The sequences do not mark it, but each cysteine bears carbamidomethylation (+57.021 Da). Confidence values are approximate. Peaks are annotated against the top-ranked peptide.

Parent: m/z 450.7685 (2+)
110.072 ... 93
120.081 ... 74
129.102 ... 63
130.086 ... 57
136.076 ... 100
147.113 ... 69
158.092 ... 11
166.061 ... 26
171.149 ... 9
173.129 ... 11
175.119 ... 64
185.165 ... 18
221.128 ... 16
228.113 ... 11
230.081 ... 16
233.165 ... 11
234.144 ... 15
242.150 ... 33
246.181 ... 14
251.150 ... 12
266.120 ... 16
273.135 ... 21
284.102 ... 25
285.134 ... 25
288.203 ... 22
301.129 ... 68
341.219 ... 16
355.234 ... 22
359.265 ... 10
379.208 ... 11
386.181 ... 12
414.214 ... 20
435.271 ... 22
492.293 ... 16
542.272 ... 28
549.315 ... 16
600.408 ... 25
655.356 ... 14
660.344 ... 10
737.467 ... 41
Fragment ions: 147.113 [y1 +K], 246.181 [y2 +V], 359.265 [y3 +L], 600.408 [y5 +IQ], 737.467 [y6 +H], 301.129 [b2 +YH], 414.214 [b3 +I], 542.272 [b4 +Q], 655.356 [b5 +L], 129.102 [y1-H2O], 130.086 [y1-NH3], 273.135 [a2], 242.150 [IQ internal], 251.150 [HI internal], 341.219 [QLV internal], 355.234 [IQL internal], 379.208 [HIQ internal], 492.293 [HIQL internal], 110.072 [imm H], 136.076 [imm Y]
Assignment: YHIQLVK (prob. 99%)
Modified residues: none
Molecular formula: C43H69N11O10
Monoisotopic mass: 899.5229 Da
Precursor error: -0.5 ppm
Cleavages seen: 6 of 6
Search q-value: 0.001

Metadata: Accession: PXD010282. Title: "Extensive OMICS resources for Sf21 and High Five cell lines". Species in the dataset: Spodoptera frugiperda and Trichoplusia ni. Experimental condition: strain: Sf21; material: cells; extract: tryptic peptides, high pH reversed-phase prefractionated; method: MaxQuant Andromeda peak list, HCD FTMS. Protein cleavage by trypsin. The peak lists were processed by MaxQuant, which moves fragments of known charge to their 1+ m/z.